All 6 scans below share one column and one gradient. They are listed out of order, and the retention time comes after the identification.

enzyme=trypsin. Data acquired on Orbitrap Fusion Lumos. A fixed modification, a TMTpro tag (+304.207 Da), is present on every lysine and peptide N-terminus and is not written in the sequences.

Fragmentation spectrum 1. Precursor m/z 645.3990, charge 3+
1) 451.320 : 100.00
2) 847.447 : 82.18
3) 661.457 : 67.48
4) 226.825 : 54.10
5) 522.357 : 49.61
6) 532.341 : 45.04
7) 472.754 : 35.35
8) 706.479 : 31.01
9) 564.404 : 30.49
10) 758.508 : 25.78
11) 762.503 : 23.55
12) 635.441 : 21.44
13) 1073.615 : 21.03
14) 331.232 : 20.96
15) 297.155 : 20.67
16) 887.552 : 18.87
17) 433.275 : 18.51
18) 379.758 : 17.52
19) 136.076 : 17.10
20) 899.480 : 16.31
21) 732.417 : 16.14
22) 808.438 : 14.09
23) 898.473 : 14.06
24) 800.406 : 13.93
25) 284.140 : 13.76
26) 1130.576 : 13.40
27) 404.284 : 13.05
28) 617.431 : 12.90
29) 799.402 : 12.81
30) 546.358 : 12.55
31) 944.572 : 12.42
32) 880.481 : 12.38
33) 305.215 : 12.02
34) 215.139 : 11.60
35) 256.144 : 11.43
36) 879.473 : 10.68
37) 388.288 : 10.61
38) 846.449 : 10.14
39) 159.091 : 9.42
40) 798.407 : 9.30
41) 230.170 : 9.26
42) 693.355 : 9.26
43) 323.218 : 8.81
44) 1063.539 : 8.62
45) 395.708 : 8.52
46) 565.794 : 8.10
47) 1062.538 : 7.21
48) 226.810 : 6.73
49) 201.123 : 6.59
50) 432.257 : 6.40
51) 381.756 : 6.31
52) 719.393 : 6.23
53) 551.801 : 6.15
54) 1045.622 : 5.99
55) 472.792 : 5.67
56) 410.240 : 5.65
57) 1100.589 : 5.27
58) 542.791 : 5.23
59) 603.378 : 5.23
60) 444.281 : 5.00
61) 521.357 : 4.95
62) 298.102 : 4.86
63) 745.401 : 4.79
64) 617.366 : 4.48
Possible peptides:
1) VQLLEGEVTPLK - 0.99
Assignments:
ion	m/z
y1	451.320
y2	564.404
y3	661.457
y3++	331.232
y4	762.503
y4++	381.756
b1	404.284
b2	532.341
b4	758.508
b5	887.552
b6	944.572
b7	1073.615
a3	617.431
a7	1045.622
tag ion	305.215
Apparently also in the isolation window: QLGEDPWVAIAK, charge 3, m/z 645.71; its peaks: y2 522.357, b2 546.358, b3 603.378, y3 635.441, y4 706.479, b4 732.417, b5 847.447, b7 1130.576
Recorded at 82.2 min

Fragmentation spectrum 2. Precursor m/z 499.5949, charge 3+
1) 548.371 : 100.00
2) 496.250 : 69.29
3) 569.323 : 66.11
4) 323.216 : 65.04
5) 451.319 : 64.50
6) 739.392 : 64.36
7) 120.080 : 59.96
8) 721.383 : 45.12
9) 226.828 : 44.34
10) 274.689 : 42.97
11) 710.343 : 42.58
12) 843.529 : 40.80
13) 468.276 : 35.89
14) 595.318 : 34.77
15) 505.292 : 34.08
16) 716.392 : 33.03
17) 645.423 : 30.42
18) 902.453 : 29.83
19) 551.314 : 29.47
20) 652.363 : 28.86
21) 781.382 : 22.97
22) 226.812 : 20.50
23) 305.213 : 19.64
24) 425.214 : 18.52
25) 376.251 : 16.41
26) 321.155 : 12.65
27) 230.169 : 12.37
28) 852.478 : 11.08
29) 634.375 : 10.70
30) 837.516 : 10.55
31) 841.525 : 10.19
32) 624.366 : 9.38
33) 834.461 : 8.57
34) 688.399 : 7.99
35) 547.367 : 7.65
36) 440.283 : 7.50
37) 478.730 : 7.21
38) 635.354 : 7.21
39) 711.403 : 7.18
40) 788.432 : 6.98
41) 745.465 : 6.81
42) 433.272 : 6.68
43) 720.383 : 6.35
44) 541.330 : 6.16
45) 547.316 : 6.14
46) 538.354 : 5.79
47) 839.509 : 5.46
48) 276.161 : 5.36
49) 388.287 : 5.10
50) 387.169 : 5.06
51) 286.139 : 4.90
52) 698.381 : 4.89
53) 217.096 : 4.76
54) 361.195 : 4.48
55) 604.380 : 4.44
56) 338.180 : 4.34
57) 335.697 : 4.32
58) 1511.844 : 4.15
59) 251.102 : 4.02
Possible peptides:
1) YTFADVASYR - 0.99
Assignments:
ion	m/z
y2	338.180
y3	425.214
y4	496.250
y5	595.318
y6	710.343
y7	781.382
b1	468.276
b2	569.323
b3	716.392
b5	902.453
y2-NH3	321.155
b2-H2O	551.314
b3-H2O	698.381
a1	440.283
a2	541.330
a3	688.399
internal-ADV	286.139
imm F	120.080
tag ion	305.213
Apparently also in the isolation window: AEFSLPPK, charge 3, m/z 499.64; its peaks: y1 451.319, b2 505.292, y2 548.371, y3 645.423, b3 652.363, b4 739.392, b5 852.478
Recorded at 67.7 min

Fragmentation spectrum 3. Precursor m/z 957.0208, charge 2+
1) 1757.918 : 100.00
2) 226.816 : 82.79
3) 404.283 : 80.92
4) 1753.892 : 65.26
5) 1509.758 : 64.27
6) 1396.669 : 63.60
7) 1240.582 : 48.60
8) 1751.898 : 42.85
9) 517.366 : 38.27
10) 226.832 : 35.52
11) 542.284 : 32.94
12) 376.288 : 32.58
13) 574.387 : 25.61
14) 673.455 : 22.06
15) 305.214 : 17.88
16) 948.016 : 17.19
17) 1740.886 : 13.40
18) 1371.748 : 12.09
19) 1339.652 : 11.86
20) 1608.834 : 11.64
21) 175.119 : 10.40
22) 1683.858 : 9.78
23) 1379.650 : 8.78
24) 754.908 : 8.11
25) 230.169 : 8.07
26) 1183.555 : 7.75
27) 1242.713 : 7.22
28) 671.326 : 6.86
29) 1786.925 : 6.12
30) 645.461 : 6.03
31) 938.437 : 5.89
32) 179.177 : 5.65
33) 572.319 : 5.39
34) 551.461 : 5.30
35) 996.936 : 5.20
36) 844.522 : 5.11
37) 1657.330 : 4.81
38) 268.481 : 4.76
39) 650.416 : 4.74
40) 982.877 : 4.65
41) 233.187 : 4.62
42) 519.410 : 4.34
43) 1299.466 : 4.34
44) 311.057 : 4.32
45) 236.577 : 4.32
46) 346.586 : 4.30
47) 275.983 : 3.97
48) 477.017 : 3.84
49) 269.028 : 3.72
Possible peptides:
1) VIGVGGGGGNAVEHMVR - 0.99
Assignments:
ion	m/z
y1	175.119
y4	542.284
y5	671.326
y12	1183.555
y13	1240.582
y14	1339.652
y15	1396.669
y16	1509.758
b1	404.283
b2	517.366
b3	574.387
b4	673.455
b7	844.522
b12	1242.713
b13	1371.748
b14++	754.908
y8-NH3	938.437
y15-NH3	1379.650
a1	376.288
a4	645.461
precursor-H2O++	948.016
tag ion	305.214
Recorded at 59.2 min

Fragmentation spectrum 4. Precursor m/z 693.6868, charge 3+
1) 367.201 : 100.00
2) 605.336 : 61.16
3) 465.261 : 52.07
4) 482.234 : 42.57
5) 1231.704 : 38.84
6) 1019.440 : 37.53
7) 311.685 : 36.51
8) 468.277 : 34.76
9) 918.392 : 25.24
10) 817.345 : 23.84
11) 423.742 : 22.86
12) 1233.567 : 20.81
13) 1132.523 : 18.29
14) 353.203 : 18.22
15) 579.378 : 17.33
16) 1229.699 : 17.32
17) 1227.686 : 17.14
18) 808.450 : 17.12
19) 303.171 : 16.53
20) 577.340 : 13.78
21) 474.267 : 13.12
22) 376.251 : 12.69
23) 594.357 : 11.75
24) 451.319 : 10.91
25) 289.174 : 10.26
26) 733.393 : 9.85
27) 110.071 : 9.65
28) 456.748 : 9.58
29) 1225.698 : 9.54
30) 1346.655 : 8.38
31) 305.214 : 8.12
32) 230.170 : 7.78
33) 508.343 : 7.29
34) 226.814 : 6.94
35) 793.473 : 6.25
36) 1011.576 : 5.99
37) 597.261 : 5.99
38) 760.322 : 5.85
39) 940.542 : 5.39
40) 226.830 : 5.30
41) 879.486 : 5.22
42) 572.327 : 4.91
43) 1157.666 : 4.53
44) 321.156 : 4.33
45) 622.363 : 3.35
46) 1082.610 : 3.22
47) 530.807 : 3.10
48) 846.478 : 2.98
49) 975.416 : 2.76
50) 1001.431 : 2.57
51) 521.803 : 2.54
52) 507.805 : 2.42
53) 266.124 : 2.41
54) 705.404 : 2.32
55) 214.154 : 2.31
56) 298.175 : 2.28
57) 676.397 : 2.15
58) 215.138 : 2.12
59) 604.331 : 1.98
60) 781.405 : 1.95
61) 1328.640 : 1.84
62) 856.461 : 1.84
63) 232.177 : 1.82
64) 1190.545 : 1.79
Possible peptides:
1) YHQLTLTTGYDGSYR - 0.99
Assignments:
ion	m/z
y4	482.234
y5	597.261
y6	760.322
y7	817.345
y8	918.392
y9	1019.440
y10	1132.523
y11	1233.567
y12	1346.655
b1	468.277
b2	605.336
b2++	303.171
b3	733.393
b3++	367.201
b4	846.478
b4++	423.742
b5++	474.267
b6++	530.807
y2-NH3	321.156
y9-H2O	1001.431
y12-H2O	1328.640
b5-H2O++	465.261
b6-H2O++	521.803
b7-H2O++	572.327
a2	577.340
a3	705.404
internal-LT	215.138
internal-HQ	266.124
imm H	110.071
tag ion	305.214
Recorded at 56.7 min

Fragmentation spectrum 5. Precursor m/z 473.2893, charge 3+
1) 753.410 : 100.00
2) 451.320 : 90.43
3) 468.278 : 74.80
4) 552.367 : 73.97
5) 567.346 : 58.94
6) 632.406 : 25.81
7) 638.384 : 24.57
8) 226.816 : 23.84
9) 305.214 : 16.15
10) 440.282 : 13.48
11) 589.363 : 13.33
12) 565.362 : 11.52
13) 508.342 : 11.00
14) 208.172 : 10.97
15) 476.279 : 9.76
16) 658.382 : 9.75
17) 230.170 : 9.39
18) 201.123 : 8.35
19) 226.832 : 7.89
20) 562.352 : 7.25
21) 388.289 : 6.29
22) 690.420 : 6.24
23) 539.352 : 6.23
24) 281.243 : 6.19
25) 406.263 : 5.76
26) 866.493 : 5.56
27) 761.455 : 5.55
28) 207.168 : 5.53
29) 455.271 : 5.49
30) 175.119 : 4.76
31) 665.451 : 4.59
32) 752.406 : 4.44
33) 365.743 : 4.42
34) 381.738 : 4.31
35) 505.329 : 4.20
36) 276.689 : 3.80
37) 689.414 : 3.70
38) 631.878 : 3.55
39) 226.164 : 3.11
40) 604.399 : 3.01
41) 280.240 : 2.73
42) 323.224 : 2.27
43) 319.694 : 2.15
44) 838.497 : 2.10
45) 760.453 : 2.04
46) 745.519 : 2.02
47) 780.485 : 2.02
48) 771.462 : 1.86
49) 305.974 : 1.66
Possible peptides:
1) YVADLTK - 0.99
Assignments:
ion	m/z
y1	451.320
y1++	226.164
y2	552.367
y2++	276.689
y3	665.451
y4	780.485
b1	468.278
b2	567.346
b3	638.384
b4	753.410
b5	866.493
y4-H2O++	381.738
a1	440.282
a2	539.352
a5	838.497
tag ion	305.214
Recorded at 62.0 min

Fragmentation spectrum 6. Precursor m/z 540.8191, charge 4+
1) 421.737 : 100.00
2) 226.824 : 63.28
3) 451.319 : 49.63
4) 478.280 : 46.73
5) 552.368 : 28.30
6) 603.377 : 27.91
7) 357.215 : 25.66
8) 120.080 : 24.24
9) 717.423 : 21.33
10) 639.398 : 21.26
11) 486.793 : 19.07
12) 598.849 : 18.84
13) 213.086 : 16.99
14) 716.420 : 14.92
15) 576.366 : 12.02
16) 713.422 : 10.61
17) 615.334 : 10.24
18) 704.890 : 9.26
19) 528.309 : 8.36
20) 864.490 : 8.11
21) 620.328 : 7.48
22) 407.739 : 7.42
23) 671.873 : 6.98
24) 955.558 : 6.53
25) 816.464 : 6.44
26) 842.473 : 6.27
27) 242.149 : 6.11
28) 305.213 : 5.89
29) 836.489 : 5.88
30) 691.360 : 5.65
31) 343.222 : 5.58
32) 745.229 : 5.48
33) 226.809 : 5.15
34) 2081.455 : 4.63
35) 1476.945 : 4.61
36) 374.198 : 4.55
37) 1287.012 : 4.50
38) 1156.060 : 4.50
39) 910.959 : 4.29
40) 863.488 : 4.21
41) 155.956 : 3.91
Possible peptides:
1) GITHEIQIPDISTK - 0.99
Assignments:
ion	m/z
y1	451.319
y2	552.368
y3	639.398
b3	576.366
b4	713.422
b4++	357.215
b5	842.473
b5++	421.737
b6	955.558
b6++	478.280
b8++	598.849
b10++	704.890
internal-PD	213.086
internal-IQ	242.149
tag ion	305.213
Recorded at 71.6 min